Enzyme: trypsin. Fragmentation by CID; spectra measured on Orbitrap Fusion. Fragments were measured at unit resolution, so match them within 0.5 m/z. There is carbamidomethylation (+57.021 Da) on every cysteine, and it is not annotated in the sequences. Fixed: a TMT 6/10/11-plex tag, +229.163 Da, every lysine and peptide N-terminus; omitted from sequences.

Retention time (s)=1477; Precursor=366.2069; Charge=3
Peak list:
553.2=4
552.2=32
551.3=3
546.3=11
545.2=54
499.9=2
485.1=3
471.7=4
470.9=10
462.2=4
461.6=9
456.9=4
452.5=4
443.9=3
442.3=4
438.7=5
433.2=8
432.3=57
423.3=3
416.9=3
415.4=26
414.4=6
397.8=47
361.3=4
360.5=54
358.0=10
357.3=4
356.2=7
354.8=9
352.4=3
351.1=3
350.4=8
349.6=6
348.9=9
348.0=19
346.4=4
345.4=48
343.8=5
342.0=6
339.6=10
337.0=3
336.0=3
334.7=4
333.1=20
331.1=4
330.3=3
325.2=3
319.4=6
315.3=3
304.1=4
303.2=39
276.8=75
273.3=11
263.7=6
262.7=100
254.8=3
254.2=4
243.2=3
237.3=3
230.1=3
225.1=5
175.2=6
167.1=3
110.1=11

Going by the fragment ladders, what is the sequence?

Precursor record: m/z 366.2069 | charge 3+ | neutral mass 1095.599 Da.

y-ion ladder, read starting at the C-terminus, from H2O plus a proton (19.018):
y1 175.2: +156.2 = R
y2 303.2: +128.0 = Q
y3 432.3: +129.1 = E
y4 545.2: +112.9 = L/I
Spacing between the final y ion and MH+: 551.4 = an unresolved gap

Beginning at a proton (1.007), read the b ions from the N-terminus:
b1 358.0: +357.0 = Q with the terminal +229.16
b2 415.4: +57.4 = G
b3 552.2: +136.8 = H

The peptide in the match is QGHLEQR, at 1095.599 Da by calculation. Caveat: nothing in these steps tells L from I.

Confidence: 0.99
Annotation: Imm-H (110.1) | y1 (175.2) | y4^2+ (273.3) | b3^2+ (276.8) | y2 (303.2) | b1 (358.0) | prec-18^3+ (360.5) | b5^2+ (397.8) | b2 (415.4) | y3 (432.3) | y3 iso1 (433.2) | b6^2+ (461.6) | y4 (545.2) | y4 iso1 (546.3) | b3 (552.2) | b3 iso1 (553.2)